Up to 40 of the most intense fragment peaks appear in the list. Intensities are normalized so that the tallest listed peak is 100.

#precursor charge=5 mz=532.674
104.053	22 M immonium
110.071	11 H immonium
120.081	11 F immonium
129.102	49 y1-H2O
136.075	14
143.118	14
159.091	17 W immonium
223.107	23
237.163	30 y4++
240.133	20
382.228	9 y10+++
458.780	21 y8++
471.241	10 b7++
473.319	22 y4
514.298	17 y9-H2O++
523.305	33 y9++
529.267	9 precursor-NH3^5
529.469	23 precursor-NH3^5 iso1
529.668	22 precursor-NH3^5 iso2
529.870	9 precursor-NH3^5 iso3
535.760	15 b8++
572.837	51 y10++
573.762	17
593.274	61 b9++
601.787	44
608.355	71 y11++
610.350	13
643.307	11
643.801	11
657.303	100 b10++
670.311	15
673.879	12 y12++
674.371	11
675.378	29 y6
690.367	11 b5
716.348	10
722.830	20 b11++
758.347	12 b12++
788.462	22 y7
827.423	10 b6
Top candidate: SFRWLHNEDQMAVEKLSDGIRK
Confidence: 0.99
Competing matches: nothing close
Chemical formula: C116H183N35O35S | Explained intensity: 78% | Bond coverage: 13 of 21 | Source protein: Transaldolase (TALDO1, P37837)

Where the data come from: The sample comes from Homo sapiens. Conditions of this sample: clinical group: acute myeloid leukemia; method: Q Exactive LC-MS/MS. Enzyme: trypsin. The peptide ions were fragmented by HCD.